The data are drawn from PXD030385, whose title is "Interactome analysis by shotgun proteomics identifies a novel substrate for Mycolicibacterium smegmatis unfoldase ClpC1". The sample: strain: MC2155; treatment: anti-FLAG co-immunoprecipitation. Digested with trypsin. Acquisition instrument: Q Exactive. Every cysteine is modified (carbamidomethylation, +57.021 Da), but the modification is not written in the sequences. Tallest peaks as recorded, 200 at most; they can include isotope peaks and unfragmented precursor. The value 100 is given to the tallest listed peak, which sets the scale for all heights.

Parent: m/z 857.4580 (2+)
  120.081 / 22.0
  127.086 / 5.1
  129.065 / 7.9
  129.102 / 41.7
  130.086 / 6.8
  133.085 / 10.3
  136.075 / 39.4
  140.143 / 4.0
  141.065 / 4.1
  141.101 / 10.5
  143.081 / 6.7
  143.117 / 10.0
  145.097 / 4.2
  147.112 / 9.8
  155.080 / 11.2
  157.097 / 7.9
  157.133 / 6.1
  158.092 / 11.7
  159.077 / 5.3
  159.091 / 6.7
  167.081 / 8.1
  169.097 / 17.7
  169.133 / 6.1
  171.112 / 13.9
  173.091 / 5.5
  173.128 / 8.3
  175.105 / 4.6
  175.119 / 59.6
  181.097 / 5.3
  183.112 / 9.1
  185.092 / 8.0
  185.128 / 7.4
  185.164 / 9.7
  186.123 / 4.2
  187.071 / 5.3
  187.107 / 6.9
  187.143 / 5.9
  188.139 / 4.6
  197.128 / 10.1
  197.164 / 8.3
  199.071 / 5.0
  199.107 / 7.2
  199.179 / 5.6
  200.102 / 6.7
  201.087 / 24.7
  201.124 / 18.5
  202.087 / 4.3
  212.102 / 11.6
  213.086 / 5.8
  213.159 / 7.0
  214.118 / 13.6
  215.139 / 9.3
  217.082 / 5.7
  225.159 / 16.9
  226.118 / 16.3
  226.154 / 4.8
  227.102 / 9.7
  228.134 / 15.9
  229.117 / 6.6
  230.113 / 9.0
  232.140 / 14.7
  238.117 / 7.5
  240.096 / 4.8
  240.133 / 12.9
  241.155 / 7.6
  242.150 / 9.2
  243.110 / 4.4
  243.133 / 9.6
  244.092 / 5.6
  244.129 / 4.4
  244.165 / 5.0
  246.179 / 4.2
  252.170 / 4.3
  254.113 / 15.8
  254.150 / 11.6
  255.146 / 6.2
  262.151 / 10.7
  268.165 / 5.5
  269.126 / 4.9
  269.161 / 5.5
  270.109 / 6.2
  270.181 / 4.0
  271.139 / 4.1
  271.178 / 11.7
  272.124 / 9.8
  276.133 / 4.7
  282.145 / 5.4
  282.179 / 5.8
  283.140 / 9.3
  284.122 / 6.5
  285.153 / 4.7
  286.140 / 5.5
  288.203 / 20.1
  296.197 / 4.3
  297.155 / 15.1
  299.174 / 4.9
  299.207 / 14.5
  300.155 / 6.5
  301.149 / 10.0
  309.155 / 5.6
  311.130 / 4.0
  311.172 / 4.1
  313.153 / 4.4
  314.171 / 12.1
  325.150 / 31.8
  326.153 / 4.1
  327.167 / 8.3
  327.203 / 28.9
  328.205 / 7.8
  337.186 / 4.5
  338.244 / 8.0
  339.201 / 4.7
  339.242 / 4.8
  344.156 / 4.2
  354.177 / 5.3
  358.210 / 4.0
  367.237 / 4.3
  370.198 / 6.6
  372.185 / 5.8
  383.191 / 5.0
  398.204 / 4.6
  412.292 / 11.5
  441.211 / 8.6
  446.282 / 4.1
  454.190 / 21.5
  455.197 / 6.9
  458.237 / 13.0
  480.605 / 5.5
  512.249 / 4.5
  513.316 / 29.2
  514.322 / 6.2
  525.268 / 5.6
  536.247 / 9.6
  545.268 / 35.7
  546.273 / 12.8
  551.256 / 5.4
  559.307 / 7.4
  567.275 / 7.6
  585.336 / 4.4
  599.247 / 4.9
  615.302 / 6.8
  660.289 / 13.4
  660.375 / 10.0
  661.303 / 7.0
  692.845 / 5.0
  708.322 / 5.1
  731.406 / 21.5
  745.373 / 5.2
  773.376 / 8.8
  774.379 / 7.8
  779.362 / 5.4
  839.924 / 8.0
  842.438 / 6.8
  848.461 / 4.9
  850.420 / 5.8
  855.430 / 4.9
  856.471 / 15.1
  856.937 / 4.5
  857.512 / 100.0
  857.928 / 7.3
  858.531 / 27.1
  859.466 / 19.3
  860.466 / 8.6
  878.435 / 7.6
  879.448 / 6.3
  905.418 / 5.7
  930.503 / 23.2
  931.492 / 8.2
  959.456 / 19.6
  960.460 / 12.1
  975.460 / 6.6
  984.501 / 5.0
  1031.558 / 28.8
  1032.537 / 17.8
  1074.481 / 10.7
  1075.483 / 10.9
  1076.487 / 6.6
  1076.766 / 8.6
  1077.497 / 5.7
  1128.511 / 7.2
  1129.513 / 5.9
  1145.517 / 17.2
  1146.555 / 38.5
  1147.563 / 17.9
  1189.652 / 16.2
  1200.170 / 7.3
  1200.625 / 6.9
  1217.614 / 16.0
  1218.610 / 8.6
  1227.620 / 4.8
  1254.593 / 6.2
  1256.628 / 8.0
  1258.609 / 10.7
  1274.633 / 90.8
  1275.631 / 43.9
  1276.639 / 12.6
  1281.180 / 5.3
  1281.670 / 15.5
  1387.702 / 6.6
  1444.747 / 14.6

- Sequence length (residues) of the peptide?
  Number of residues: 18.

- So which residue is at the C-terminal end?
  Arginine (R).

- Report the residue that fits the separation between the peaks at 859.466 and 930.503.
  Gap 71.037: alanine (A), residue mass 71.037.

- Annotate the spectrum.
  175.119 = y1 +R | 288.203 = y2 +L | 660.375 = y6 | 731.406 = y7 +A | 859.466 = y8 +Q | 930.503 = y9 +A | 1031.558 = y10 +T | 1217.614 = y12 +AD | 1274.633 = y13 +G | 1387.702 = y14 +I | 1444.747 = y15 +G | 157.097 = b2 +GV | 270.181 = b3 +L | 327.203 = b4 +G | 158.092 = y1-NH3 | 271.178 = y2-NH3 | 842.438 = y8-NH3 | 1256.628 = y13-H2O | 252.170 = b3-H2O | 129.102 = a2 | 299.207 = a4 | 848.461 = p-H2O++ | 226.118 = int(ATA-H2O) | 228.134 = int(GIG) | 242.150 = int(IGA) | 244.092 = int(GAD) | 244.129 = int(ATA) | 254.113 = int(AAE-H2O) | 271.139 = int(AQA) | 272.124 = int(AAE) | 283.140 = int(TAQ-H2O) | 299.174 = int(GIGA) | 301.149 = int(TAQ) | 314.171 = int(AEL) | 328.205 = b4 M+1 | 860.466 = y8 M+1 | 1218.610 = y12 M+1 | 1275.631 = y13 M+1 | 1276.639 = y13 M+2

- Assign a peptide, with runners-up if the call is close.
  GVLGIGADTAQATAAELR 0.99

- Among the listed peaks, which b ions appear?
  b2, b3 and b4.

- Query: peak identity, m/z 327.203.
  Assignment for m/z 327.203: b4, i.e. the first 4 residues (GVLG), charge 1+.